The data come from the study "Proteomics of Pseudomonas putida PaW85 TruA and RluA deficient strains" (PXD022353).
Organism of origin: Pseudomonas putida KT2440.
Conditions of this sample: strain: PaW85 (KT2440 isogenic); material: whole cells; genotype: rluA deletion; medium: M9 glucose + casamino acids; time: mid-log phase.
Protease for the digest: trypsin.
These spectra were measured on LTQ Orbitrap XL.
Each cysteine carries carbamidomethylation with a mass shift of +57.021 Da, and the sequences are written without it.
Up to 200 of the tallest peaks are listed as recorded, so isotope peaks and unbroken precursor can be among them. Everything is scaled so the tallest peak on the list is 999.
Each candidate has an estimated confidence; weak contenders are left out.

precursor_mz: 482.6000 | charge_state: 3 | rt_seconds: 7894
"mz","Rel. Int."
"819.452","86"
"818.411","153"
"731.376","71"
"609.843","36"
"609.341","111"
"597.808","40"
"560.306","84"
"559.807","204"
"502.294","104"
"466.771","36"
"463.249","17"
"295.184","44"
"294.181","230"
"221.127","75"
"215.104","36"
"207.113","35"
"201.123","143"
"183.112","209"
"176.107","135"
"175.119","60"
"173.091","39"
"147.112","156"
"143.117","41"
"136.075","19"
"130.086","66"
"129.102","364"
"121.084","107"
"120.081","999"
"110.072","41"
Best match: EVVDAIEKVATGSK [99%]
Calculated mass: 1444.7773 Da
Explained intensity: 38%
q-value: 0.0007
Species: Pseudomonas putida
Neutral mass: 1444.778 Da
Order not shown by the fragments: E1-V2, E7-V9, A10-S13
Annotation:
| m/z | ion |
|---|---|
| 129.102 | y1-18 |
| 130.086 | y1-17 |
| 147.112 | y1 |
| 201.123 | a2 |
| 463.249 | y5 |
| 466.771 | y9^2 |
| 502.294 | y10^2 |
| 559.807 | y11^2 |
| 560.306 | y11^2 13C |
| 609.341 | y12^2 |
| 609.843 | y12^2 13C |
| 819.452 | y8 |